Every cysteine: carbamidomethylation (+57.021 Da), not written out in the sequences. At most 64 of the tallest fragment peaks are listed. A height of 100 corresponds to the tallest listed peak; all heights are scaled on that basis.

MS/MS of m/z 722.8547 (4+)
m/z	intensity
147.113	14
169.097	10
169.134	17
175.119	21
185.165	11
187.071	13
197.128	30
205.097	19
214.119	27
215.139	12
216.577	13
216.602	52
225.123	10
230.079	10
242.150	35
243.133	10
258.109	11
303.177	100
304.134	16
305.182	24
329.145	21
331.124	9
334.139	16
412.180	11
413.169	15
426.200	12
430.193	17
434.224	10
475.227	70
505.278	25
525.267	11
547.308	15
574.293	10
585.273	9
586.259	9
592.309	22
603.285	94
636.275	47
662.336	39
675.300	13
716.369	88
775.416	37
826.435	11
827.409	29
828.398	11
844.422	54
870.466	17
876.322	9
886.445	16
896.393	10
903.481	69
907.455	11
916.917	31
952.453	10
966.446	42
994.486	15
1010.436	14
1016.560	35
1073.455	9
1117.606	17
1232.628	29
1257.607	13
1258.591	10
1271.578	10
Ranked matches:
  KFACNGTVIEHPEYGEVIQLQGDQR (probable)
Chemical formula: C125H194N36O41S; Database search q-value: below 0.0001; Measured neutral mass: 2887.390 Da
Explained peaks:
147.113	14	?
169.097	10	?
169.134	17	?
175.119	21	y(1)
185.165	11	?
187.071	13	?
197.128	30	?
205.097	19	?
214.119	27	?
215.139	12	?
216.577	13	?
216.602	52	?
225.123	10	?
230.079	10	?
242.150	35	?
243.133	10	?
258.109	11	?
303.177	100	y(2)
304.134	16	?
305.182	24	?
329.145	21	?
331.124	9	?
334.139	16	?
412.180	11	?
413.169	15	?
426.200	12	?
430.193	17	?
434.224	10	?
475.227	70	y(4)
505.278	25	?
525.267	11	?
547.308	15	?
574.293	10	?
585.273	9	y(5)-H2O
586.259	9	y(5)-NH3
592.309	22	?
603.285	94	y(5)
636.275	47	?
662.336	39	?
675.300	13	internal PEYGEV
716.369	88	y(6)
775.416	37	?
826.435	11	?
827.409	29	?
828.398	11	?
844.422	54	y(7)
870.466	17	?
876.322	9	?
886.445	16	?
896.393	10	?
903.481	69	?
907.455	11	?
916.917	31	b(16)(2+)
952.453	10	?
966.446	42	b(17)(2+)
994.486	15	?
1010.436	14	?
1016.560	35	?
1073.455	9	?
1117.606	17	?
1232.628	29	?
1257.607	13	b(11)
1258.591	10	?
1271.578	10	?
Likely co-fragmented peptide: VNDTIQIDLETGK/2 at m/z 723.38, with y(1) 147.113, b(2) 214.119, y(3) 305.182, b(3) 329.145, b(4) 430.193, y(4) 434.224, y(5) 547.308, y(6) 662.336, y(7) 775.416, y(8) 903.481, y(9) 1016.560, y(10) 1117.606

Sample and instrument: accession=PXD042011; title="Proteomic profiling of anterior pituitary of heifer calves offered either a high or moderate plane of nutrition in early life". Material from Bos taurus was analysed. Recorded for this sample: material: anterior pituitary; time: 21 weeks of age. Digested with trypsin. Recorded with HCD fragmentation (instrument: Q Exactive HF).